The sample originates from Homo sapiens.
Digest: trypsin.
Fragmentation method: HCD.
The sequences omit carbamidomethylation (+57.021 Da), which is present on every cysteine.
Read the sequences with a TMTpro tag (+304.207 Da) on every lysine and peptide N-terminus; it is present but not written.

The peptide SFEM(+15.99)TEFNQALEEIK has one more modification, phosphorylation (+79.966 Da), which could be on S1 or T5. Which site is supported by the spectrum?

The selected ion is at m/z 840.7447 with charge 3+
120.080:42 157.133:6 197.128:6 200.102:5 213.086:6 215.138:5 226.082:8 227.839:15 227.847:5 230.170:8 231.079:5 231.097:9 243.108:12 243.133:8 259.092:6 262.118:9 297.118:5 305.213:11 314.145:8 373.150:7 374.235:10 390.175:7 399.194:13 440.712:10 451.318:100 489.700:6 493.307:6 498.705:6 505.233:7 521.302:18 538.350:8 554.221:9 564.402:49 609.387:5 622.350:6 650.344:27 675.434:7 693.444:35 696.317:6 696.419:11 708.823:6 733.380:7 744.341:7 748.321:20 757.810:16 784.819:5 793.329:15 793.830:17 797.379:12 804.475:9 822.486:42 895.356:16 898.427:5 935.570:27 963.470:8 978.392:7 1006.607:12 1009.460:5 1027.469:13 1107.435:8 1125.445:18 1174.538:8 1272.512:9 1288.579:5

The assignment to S1 agrees with b3 at 748.321 and b4 at 895.356, while the assignment to T5 does not. The modification is on S1: S(+79.97)FEM(+15.99)TEFNQALEEIK.

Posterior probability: 99%
Annotated peaks:
* 120.080 = Imm-F
* 200.102 = internal QA
* 213.086 = internal TE-H2O
* 215.138 = internal LE-CO
* 231.097 = internal TE
* 243.108 = internal NQ
* 243.133 = internal LE
* 259.092 = internal EE
* 262.118 = internal FN
* 305.213 = intact tag
* 314.145 = internal NQA
* 390.175 = internal FNQ
* 451.318 = y1
* 521.302 = b2-H3PO4
* 564.402 = y2
* 650.344 = b3-H3PO4
* 675.434 = y3-H2O
* 693.444 = y3
* 748.321 = b3
* 797.379 = b4-H3PO4
* 804.475 = y4-H2O
* 822.486 = y4
* 895.356 = b4
* 898.427 = b5-H3PO4
* 935.570 = y5
* 978.392 = b5-H2O
* 1006.607 = y6
* 1027.469 = b6-H3PO4
* 1107.435 = b6-H2O
* 1125.445 = b6
* 1174.538 = b7-H3PO4
* 1272.512 = b7
* 1288.579 = b8-H3PO4